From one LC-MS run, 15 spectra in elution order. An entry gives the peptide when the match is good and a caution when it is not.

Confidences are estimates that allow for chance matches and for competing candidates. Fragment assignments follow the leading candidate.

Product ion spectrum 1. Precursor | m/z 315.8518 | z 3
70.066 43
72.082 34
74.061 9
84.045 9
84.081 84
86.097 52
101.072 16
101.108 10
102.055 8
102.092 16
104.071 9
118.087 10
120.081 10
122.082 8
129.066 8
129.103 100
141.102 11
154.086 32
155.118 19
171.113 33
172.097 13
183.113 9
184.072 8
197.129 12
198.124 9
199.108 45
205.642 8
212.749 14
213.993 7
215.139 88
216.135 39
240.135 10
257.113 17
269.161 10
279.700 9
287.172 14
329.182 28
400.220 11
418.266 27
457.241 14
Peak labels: {"immonium E-H2O": 84.045, "immonium K-NH3": 84.081, "immonium L/I": 86.097, "a1": 101.108, "immonium E": 102.055, "b2-H2O": 240.135, "b3": 329.182, "b4": 400.220, "y4": 418.266, "b5": 457.241}
Best hit: KEAAGASKAL - 0.90
PTMs: none
Residues whose order the peaks leave open: K1-A3, S7-L10

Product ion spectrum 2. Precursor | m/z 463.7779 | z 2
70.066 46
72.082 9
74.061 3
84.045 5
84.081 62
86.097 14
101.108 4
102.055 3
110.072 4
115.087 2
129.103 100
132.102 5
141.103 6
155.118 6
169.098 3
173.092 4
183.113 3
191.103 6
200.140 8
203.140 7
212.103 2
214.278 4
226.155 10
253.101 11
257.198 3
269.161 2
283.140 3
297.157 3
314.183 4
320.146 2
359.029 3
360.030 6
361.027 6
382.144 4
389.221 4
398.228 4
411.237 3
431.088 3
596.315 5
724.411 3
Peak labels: {"immonium P": 70.066, "immonium K-NH3": 84.081, "immonium L/I": 86.097, "a1": 101.108, "y1": 132.102, "b2-NH3": 183.113, "b2": 200.140, "y2": 203.140, "internal-ANP": 283.140, "b3-NH3": 297.157, "b3": 314.183, "b8-H2O^2+": 389.221, "b8^2+": 398.228, "b4": 411.237, "b6": 596.315, "b7": 724.411}
Best hit: KANPNAKAL - 0.99
PTMs: none
Residues whose order the peaks leave open: K1-A2, N5-A6

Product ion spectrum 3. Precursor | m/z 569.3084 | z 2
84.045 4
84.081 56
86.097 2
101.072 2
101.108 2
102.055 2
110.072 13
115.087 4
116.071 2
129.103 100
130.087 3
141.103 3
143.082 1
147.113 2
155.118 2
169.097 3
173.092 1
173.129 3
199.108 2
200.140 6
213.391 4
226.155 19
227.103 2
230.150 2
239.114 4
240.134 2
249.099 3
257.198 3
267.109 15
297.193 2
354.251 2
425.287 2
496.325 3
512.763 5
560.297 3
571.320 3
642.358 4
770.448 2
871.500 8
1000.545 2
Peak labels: {"immonium E-H2O": 84.045, "immonium K-NH3": 84.081, "immonium L/I": 86.097, "immonium K": 101.108, "immonium E": 102.055, "immonium H": 110.072, "a2": 239.114, "b2-H2O": 249.099, "b2": 267.109, "precursor-H2O^2+": 560.297, "y5": 571.320, "y6": 642.358, "y7": 770.448, "y8": 871.500, "y9": 1000.545}
Best hit: HETKAGPERL - 0.99
PTMs: none
Residues whose order the peaks leave open: G6-L10

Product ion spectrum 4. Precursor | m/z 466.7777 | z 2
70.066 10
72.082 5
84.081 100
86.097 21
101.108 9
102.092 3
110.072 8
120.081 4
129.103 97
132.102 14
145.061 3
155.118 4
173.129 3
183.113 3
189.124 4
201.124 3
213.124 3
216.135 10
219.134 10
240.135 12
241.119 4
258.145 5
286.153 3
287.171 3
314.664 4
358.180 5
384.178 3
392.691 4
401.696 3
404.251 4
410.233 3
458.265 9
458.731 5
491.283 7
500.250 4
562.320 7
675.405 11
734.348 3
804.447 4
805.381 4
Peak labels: {"immonium K-NH3": 84.081, "immonium L/I": 86.097, "a1": 101.108, "y1": 132.102, "y2": 189.124, "b4-NH3^2+": 213.124, "b2-H2O": 240.135, "b2-NH3": 241.119, "b2": 258.145, "internal-ASK": 287.171, "y4": 404.251, "precursor-NH3^2+": 458.265, "y5": 491.283, "y6": 562.320, "y7": 675.405, "y8": 804.447}
Best hit: KELASKSGL - 0.98
PTMs: none
Residues whose order the peaks leave open: K6-S7

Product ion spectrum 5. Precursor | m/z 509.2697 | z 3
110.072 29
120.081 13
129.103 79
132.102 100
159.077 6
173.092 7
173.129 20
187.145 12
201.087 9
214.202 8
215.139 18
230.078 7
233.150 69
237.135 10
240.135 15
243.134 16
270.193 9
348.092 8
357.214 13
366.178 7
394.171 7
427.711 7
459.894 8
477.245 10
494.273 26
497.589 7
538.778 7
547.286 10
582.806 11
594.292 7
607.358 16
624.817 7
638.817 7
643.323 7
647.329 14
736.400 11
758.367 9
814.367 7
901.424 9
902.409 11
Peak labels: {"immonium H": 110.072, "y1": 132.102, "internal-AE-CO": 173.092, "internal-AE": 201.087, "y2-H2O": 215.139, "internal-ND": 230.078, "y2": 233.150, "internal-VH": 237.135, "b2-H2O": 240.135, "internal-IE": 243.134, "b3": 357.214, "internal-EVH": 366.178, "b4-NH3": 477.245, "b4": 494.273, "b9-NH3^2+": 538.778, "b9^2+": 547.286, "b10^2+": 582.806, "b5": 607.358, "b11-NH3^2+": 638.817, "b11^2+": 647.329, "b6": 736.400, "y8-H2O": 901.424, "y8-NH3": 902.409}
Best hit: KEVHIEKNDAETL - 0.99
PTMs: none
Residues whose order the peaks leave open: K1-V3, K7-D9

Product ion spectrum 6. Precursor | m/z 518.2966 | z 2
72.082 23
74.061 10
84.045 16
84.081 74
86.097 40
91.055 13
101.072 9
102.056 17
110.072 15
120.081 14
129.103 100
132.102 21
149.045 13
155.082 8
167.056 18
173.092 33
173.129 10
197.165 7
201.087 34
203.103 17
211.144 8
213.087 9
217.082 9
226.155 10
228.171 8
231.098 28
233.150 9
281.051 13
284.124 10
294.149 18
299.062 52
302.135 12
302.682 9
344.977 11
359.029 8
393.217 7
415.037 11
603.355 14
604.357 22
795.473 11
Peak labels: {"immonium T": 74.061, "immonium E-H2O": 84.045, "immonium K-NH3": 84.081, "immonium L/I": 86.097, "immonium Q": 101.072, "immonium E": 102.056, "immonium F": 120.081, "y1": 132.102, "y2": 233.150, "b5^2+": 302.682, "b7-H2O^2+": 393.217, "b5": 604.357}
Best hit: KEAKFAQTL - 0.90
PTMs: none
Residues whose order the peaks leave open: K1-F5, A6-Q7

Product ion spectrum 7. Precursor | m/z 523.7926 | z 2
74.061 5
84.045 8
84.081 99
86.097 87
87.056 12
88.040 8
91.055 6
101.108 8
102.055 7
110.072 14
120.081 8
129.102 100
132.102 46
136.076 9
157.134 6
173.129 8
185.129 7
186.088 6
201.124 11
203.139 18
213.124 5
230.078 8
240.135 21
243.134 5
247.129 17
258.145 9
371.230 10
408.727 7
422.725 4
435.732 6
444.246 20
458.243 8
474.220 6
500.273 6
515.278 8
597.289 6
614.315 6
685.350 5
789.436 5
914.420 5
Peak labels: {"immonium E-H2O": 84.045, "immonium K-NH3": 84.081, "immonium L/I": 86.097, "a1": 101.108, "immonium E": 102.055, "y1": 132.102, "y2-H2O": 185.129, "y2": 203.139, "b2-H2O": 240.135, "b2": 258.145, "internal-KEL": 371.230, "b7^2+": 422.725, "b8^2+": 458.243, "b4": 474.220, "internal-EKEL": 500.273, "precursor-NH3^2+": 515.278, "y7": 789.436}
Best hit: KESEKELAL - 0.99
PTMs: none
Residues whose order the peaks leave open: K1-E2, S3-E4, K5-L7

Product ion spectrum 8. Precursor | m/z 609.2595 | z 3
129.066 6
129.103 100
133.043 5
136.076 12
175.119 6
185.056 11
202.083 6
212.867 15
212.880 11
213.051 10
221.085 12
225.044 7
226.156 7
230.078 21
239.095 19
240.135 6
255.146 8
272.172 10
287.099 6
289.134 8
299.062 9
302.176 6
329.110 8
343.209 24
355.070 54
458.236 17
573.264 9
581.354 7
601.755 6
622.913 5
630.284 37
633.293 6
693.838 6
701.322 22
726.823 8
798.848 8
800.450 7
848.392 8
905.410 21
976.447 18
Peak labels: {"a2": 202.083, "b2-NH3": 213.051, "b2": 230.078, "b3": 287.099, "y3": 343.209, "y7": 701.322, "y15^2+": 726.823, "y17^2+": 798.848, "y9": 905.410}
Best hit: DNGSGMCKAGFGGDDAPRA - 0.90

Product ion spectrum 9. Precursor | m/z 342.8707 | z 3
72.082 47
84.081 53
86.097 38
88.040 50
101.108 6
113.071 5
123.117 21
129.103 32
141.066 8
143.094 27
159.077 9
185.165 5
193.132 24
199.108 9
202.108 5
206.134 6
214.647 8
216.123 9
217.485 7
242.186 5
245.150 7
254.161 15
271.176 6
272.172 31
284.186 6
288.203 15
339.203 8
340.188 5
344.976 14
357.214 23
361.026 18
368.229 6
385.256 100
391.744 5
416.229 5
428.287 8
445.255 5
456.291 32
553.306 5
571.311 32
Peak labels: {"immonium V": 72.082, "immonium K-NH3": 84.081, "immonium L/I": 86.097, "immonium D": 88.040, "a1": 101.108, "y3^2+": 193.132, "b2": 242.186, "internal-PR": 254.161, "y2-NH3": 271.176, "y2": 288.203, "b3-H2O": 339.203, "b3-NH3": 340.188, "b3": 357.214, "y3-NH3": 368.229, "y3": 385.256, "b5": 571.311}
Best hit: KLDVDAPRL - 0.99
PTMs: none
Residues whose order the peaks leave open: K1-L2, V4-D5, R8-L9

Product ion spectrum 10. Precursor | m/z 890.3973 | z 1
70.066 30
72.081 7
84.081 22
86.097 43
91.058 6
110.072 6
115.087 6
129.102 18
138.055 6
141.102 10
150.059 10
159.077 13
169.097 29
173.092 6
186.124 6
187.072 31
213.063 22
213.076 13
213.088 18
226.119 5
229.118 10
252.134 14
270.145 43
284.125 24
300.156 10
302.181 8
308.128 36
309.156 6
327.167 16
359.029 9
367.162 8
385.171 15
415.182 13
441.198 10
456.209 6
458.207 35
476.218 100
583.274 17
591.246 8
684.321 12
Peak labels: {"immonium P": 70.066, "immonium L/I": 86.097, "internal-PA-CO": 141.102, "y1": 150.059, "a2": 159.077, "internal-PA": 169.097, "internal-AT": 173.092, "b2": 187.072, "internal-DP": 213.088, "internal-ID": 229.118, "internal-PAT-H2O": 252.134, "internal-PAT": 270.145, "internal-DPA": 284.125, "b3": 300.156, "y3": 308.128, "internal-PATG": 327.167, "internal-DPAT": 385.171, "b4": 415.182, "y5-H2O": 458.207, "y5": 476.218, "b6": 583.274, "y6": 591.246, "b7": 684.321}
Best hit: GEIDPATGM - 0.99
PTMs: none
Residues whose order the peaks leave open: G1-E2, P5-A6

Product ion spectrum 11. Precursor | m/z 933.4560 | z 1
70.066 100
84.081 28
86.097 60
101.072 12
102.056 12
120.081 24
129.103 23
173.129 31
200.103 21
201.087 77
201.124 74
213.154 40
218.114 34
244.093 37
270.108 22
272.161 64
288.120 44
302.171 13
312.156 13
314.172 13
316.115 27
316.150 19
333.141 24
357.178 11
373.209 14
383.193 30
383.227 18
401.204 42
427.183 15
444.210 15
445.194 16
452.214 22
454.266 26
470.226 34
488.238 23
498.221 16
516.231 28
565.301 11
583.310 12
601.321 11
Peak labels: {"immonium L/I": 86.097, "immonium Q": 101.072, "immonium E": 102.056, "a2": 173.129, "y2-H2O": 200.103, "internal-AE": 201.087, "b2": 201.124, "y2": 218.114, "internal-DQ": 244.093, "internal-AES-H2O": 270.108, "b3": 272.161, "internal-AES": 288.120, "internal-LAE": 314.172, "internal-SLD": 316.150, "y3": 333.141, "internal-LDQ": 357.178, "a4": 373.209, "b4-H2O": 383.193, "b4": 401.204, "internal-SLDQ": 444.210, "internal-ESLD": 445.194, "b5-H2O": 470.226, "b5": 488.238, "y5-NH3": 516.231, "b6-H2O": 583.310, "b6": 601.321}
Best hit: SLAESLDQA - 0.99
PTMs: none
Residues whose order the peaks leave open: S1-L2, Q8-A9

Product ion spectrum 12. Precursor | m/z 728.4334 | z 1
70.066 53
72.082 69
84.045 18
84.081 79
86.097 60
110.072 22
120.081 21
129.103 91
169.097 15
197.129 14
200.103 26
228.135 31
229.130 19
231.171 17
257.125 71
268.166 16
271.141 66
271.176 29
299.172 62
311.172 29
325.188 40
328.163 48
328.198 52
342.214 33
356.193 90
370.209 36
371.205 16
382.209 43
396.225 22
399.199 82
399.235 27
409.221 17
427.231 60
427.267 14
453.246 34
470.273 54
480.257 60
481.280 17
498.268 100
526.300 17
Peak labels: {"immonium V": 72.082, "immonium L/I": 86.097, "internal-AGA": 200.103, "b3": 228.135, "y2": 231.171, "internal-AGAA": 271.141, "a4": 271.176, "b4": 299.172, "a5": 328.198, "b5": 356.193, "a6": 399.235, "b6-H2O": 409.221, "b6": 427.231, "a7": 470.273, "b7-H2O": 480.257, "b7": 498.268}
Best hit: GAVAGAAVL - 0.60; alternatively AAVGAGAVL - 0.25
Another sequence also explains some of the peaks.

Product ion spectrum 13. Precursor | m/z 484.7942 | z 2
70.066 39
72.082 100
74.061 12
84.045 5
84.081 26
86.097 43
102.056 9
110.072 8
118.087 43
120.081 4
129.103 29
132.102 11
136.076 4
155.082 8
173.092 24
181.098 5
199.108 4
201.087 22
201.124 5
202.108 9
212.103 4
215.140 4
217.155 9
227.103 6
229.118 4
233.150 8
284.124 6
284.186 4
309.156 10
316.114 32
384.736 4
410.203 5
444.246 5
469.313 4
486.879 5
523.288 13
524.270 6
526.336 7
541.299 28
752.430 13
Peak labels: {"immonium P": 70.066, "immonium V": 72.082, "immonium E-H2O": 84.045, "immonium K-NH3": 84.081, "immonium L/I": 86.097, "immonium E": 102.056, "y1": 118.087, "internal-GP": 155.082, "internal-PE-CO": 199.108, "internal-EV-CO": 201.124, "y2": 217.155, "internal-PE": 227.103, "internal-EV": 229.118, "internal-GPE": 284.124, "b4": 469.313, "b5": 526.336, "b7": 752.430}
Best hit: KINIGPEVV - 0.99
PTMs: none
Residues whose order the peaks leave open: K1-I4, P6-E7

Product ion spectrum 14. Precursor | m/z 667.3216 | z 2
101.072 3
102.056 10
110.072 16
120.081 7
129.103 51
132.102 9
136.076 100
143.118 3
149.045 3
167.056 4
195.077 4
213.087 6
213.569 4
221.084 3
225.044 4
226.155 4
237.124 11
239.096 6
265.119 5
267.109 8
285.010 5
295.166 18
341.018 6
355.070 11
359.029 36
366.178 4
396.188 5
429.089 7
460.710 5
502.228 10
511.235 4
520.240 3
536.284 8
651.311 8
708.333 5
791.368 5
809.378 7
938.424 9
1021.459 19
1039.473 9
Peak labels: {"immonium E": 102.056, "immonium H": 110.072, "y1": 132.102, "immonium Y": 136.076, "internal-TY-CO": 237.124, "internal-TY": 265.119, "b2": 267.109, "y2": 295.166, "b3": 366.178, "b8-H2O^2+": 396.188, "b9-H2O^2+": 460.710, "b10-H2O^2+": 511.235, "b10^2+": 520.240, "b5": 536.284, "b6": 651.311, "b7": 708.333, "b8-H2O": 791.368, "b8": 809.378, "b9": 938.424, "b10-H2O": 1021.459, "b10": 1039.473}
Best hit: HEVGLDGTETYL - 0.99
PTMs: none
Residues whose order the peaks leave open: H1-E2, G4-L5

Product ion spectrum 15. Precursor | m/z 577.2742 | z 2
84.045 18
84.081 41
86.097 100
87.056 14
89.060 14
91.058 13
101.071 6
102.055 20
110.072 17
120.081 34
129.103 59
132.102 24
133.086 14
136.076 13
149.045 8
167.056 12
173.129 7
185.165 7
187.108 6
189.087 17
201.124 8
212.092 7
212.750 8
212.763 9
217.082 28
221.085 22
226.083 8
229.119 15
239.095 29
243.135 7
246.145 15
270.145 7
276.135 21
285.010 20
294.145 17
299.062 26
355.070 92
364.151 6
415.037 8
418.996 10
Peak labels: {"immonium E-H2O": 84.045, "immonium L/I": 86.097, "immonium N": 87.056, "immonium Q": 101.071, "immonium E": 102.055, "immonium F": 120.081, "y1": 132.102, "a2": 189.087, "b2": 217.082, "y2-NH3": 229.119, "y2": 246.145, "b3": 364.151}
Best hit: SEFQSSIENL - 0.90
PTMs: none
Residues whose order the peaks leave open: S1-E2, Q4-E8

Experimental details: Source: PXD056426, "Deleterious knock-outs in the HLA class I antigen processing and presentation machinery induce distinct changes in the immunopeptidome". The specimen is from Homo sapiens. Sample details: strain: HAP1; material: cultured cells; extract: HLA class I immunopeptides (W6/32 immunoprecipitation). No protease was added before measurement. The peptide ions were fragmented by HCD; the mass spectrometer was Q Exactive HF.